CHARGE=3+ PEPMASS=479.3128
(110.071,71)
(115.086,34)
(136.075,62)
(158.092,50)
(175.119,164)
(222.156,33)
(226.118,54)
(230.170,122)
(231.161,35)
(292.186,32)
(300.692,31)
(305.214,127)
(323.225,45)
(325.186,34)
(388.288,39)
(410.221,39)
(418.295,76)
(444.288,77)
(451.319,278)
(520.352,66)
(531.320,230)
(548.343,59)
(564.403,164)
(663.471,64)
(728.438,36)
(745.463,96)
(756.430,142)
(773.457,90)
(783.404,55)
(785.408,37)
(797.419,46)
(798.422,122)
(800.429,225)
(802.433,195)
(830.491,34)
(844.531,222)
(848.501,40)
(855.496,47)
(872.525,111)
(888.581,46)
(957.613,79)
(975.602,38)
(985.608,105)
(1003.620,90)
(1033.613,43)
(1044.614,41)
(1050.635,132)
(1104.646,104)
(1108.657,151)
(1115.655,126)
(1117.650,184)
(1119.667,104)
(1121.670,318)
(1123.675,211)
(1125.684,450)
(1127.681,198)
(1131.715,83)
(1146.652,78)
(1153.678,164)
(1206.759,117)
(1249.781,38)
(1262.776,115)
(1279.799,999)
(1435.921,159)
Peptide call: [+304.2071]-RSPQVLK[+304.2071]
Estimated probability: 99%
Alternatives: none
Molecular formula: C52[13C]14H116N14[15N]4O16
Precursor error: -0.1 ppm
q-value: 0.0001
Protein match: Peptidyl-tRNA hydrolase 2, mitochondrial (Ptrh2, Q8R2Y8)
Observed mass: 1434.917 Da
Order not fixed by the main ion series: P3-Q4
Ions assigned: 231.161 = b1(2+); 305.214 = intact tag; 325.186 = internal PQV; 451.319 = y1; 520.352 = a2; 531.320 = b2-NH3; 548.343 = b2; 564.403 = y2; 663.471 = y3; 745.463 = a4; 756.430 = b4-NH3; 773.457 = b4; 844.531 = a5; 855.496 = b5-NH3; 872.525 = b5; 888.581 = y5; 957.613 = a6; 985.608 = b6; 1435.921 = prec

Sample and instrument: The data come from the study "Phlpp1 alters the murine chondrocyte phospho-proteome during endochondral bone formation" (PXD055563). Species sampled: Mus musculus. enzyme=trypsin. Mass spectrometer used: Orbitrap Fusion Lumos.